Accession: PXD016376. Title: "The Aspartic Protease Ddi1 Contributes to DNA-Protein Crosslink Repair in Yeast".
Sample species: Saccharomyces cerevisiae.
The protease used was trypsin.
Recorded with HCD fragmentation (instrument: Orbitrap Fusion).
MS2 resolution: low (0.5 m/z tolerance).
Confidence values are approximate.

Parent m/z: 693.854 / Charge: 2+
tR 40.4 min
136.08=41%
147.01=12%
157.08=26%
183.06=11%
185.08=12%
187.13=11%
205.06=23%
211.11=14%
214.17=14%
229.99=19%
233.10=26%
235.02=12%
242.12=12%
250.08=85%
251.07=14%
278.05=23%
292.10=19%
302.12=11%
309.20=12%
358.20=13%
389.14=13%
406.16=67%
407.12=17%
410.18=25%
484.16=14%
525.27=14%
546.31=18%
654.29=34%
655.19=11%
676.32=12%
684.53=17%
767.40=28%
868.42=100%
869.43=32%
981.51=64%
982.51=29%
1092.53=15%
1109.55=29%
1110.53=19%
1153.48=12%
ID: NYQITIEDTGPK[+8.0142] [very high, 99%]
Modifications: a heavy SILAC label on K12
Formula: C54[13C]6H95N13[15N]2O22
Theoretical neutral mass: 1385.6918 Da
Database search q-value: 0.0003
Observed mass: 1385.693 Da
Residues whose order the peaks leave open: N1-Y2, G10-K12
Identified fragments:
136.08=41% [Imm-Y]
147.01=12% [?]
157.08=26% [?]
183.06=11% [?]
185.08=12% [?]
187.13=11% [?]
205.06=23% [?]
211.11=14% [?]
214.17=14% [?]
229.99=19% [?]
233.10=26% [?]
235.02=12% [?]
242.12=12% [?]
250.08=85% [a2+]
251.07=14% [?]
278.05=23% [b2+]
292.10=19% [y3-NH3+]
302.12=11% [?]
309.20=12% [y3+]
358.20=13% [?]
389.14=13% [b3-NH3+]
406.16=67% [b3+]
407.12=17% [b3+ 13C]
410.18=25% [y4+]
484.16=14% [?]
525.27=14% [y5+]
546.31=18% [y10-H2O++]
654.29=34% [y6+]
655.19=11% [y6+ 13C]
676.32=12% [?]
684.53=17% [?]
767.40=28% [y7+]
868.42=100% [y8+]
869.43=32% [y8+ 13C]
981.51=64% [y9+]
982.51=29% [y9+ 13C]
1092.53=15% [y10-NH3+]
1109.55=29% [y10+]
1110.53=19% [y10+ 13C]
1153.48=12% [?]